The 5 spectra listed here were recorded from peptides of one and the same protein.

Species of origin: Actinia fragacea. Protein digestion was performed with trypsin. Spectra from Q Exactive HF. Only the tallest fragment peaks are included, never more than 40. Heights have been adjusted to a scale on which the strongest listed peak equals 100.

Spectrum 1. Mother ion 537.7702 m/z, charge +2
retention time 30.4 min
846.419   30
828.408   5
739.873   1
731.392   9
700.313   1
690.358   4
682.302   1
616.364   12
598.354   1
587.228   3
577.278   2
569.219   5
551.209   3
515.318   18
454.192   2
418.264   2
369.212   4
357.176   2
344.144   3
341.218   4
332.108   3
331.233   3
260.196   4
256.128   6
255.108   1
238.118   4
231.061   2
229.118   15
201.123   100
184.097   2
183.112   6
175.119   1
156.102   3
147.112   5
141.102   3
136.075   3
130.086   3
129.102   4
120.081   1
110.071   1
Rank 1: DLDDTPSAIK
Estimated confidence: confident
Competing matches: none
Assigned peaks:
201.123	a2
846.419	y8
515.318	y5
229.118	b2
616.364	y6
731.392	y7
256.128	int. PSA
147.112	y1
828.408	y8-H2O
260.196	y2
129.102	y1-H2O
369.212	int. PSAI
238.118	int. PSA-H2O
130.086	y1-NH3
331.233	y3
332.108	int. DDT
344.144	b3
418.264	y4
231.061	int. DD
357.176	int. TPSA
598.354	y6-H2O

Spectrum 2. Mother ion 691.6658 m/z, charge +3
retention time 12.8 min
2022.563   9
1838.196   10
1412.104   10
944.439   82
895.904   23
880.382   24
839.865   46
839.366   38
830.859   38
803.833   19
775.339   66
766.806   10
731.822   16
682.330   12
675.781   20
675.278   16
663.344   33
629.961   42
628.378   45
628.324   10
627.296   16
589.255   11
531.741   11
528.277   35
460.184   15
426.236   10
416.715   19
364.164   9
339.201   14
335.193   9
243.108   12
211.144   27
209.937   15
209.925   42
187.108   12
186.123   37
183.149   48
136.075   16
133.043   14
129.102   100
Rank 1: GKPIQSIGDDDDDEERRK
Estimated confidence: confident
Competing matches: none
Assigned peaks:
129.102	y1-H2O
944.439	y16++
775.339	y13++
839.865	y14++ iso1
629.961	y16+++
830.859	y14-NH3++
839.366	y14++
186.123	b2
895.904	y15++
675.781	y11++ iso1
416.715	y6++
731.822	y12++
675.278	y11++
339.201	int. PIQ
589.255	y9++
531.741	y8++
426.236	int. PIQS

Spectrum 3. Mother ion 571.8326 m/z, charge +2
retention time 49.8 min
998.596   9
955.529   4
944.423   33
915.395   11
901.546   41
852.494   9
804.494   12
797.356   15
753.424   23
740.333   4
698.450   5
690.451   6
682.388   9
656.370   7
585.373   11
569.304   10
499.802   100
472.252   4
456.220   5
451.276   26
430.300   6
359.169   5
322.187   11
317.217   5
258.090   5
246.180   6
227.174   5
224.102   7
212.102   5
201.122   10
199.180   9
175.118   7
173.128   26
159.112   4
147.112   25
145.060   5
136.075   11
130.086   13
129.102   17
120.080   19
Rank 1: GSPPNFILAVK
Estimated confidence: confident
Competing matches: none
Assigned peaks:
499.802	y9++
901.546	y8
451.276	y8++
147.112	y1
120.080	Imm-F
129.102	y1-H2O
130.086	y1-NH3
804.494	y7
569.304	int. PPNFI
199.180	int. IL-CO
682.388	int. PPNFIL
998.596	y9
224.102	b3-H2O
656.370	int. PNFILA
430.300	y4
246.180	y2
690.451	y6
212.102	int. PN
145.060	b2
227.174	int. IL
359.169	int. PNF
317.217	y3
456.220	int. PPNF
472.252	int. PNFI

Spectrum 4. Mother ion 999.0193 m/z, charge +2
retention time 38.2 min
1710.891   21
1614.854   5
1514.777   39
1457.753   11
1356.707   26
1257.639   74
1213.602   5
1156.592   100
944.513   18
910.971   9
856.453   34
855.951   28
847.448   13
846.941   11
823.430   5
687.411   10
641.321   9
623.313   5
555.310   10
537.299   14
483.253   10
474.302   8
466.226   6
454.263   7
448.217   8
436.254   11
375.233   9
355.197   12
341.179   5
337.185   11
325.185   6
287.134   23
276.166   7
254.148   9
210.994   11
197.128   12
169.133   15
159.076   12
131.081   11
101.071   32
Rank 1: SAQPVGTVTPDQEGGVVVTR
Estimated confidence: confident
Competing matches: none
Assigned peaks:
1156.592	y11
1257.639	y12
1514.777	y15
856.453	y17++ iso1
101.071	Imm-Q
855.951	y17++
1356.707	y13
287.134	b3
1710.891	y17
944.513	y9
169.133	int. PV-CO
847.448	y17-H2O++ iso1
159.076	b2
197.128	int. PV
355.197	int. PVGT
131.081	a2
846.941	y17-H2O++
1457.753	y14
555.310	int. PVGTVT
483.253	b5
687.411	y7
910.971	y18-H2O++
375.233	y3
254.148	int. PVG
641.321	b7
474.302	y4
454.263	int. PVGTV
276.166	y2
325.185	int. QPV
466.226	b5-NH3
623.313	b7-H2O
823.430	b9-H2O

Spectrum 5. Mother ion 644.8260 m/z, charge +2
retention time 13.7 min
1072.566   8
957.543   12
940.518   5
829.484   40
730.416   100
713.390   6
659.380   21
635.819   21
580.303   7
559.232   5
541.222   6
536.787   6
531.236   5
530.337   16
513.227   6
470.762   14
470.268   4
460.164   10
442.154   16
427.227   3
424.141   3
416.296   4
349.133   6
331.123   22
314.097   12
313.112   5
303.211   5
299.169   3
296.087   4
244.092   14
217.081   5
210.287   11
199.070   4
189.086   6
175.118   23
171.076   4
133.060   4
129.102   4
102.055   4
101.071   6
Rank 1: ESDQVAENIKR
Estimated confidence: confident
Competing matches: none
Assigned peaks:
730.416	y6
829.484	y7
175.118	y1
331.123	int. SDQ
659.380	y5
635.819	p-H2O++
442.154	b4-H2O
530.337	y4
470.762	y8-NH3++
244.092	int. DQ
314.097	b3-H2O
957.543	y8
460.164	b4
1072.566	y9
580.303	y10++
536.787	y9++
541.222	b5-H2O
189.086	a2
713.390	y6-NH3
101.071	Imm-Q
313.112	int. SDQ-H2O
531.236	a5
559.232	b5
303.211	y2
940.518	y8-NH3
217.081	b2
102.055	a1
416.296	y3
470.268	y8-H2O++
199.070	b2-H2O
299.169	int. QVA

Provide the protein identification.
Band 4.1-like protein 1 (LOC116288924, A0A6P8HGD4, Actinia tenebrosa).

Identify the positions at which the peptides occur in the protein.
GSPPNFILAVK (95-105), GKPIQSIGDDDDDEERRK (605-622), ESDQVAENIKR (674-684), DLDDTPSAIK (690-699), SAQPVGTVTPDQEGGVVVTR (786-805).

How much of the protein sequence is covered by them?
Of 938 residues, they cover 70 (7%).